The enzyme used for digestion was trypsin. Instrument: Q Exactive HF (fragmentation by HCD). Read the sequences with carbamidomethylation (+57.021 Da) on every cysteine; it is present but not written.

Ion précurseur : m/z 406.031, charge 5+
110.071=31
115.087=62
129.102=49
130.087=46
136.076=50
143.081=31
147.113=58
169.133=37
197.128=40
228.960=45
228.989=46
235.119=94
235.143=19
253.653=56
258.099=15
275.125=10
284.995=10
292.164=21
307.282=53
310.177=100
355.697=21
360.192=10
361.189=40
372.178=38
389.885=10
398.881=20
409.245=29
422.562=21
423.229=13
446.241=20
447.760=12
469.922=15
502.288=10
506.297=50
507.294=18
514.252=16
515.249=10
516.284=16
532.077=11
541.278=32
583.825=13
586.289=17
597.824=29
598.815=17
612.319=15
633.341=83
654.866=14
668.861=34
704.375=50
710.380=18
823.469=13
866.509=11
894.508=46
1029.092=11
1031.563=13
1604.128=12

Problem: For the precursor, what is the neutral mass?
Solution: Using (m/z − 1.00728) × 5, the mass is 2025.119 Da.

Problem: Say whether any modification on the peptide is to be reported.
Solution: The answer is no.

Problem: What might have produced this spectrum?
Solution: AAPHHPELVRDIALPVYK, 99%

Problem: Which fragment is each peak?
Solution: 110.071 = immonium H; 115.087 = a2+; 129.102 = y1-H2O+; 130.087 = y1-NH3+; 136.076 = immonium Y; 143.081 = b2+; 147.113 = y1+; 253.653 = y4++; 292.164 = y2-H2O+; 310.177 = y2+; 360.192 = internal-PVY; 372.178 = internal-PHH; 409.245 = y3+; 446.241 = b12+++; 469.922 = b13+++; 506.297 = y4+; 514.252 = b5+; 612.319 = b11++; 668.861 = b12++; 704.375 = b13++; 710.380 = internal-PELVRD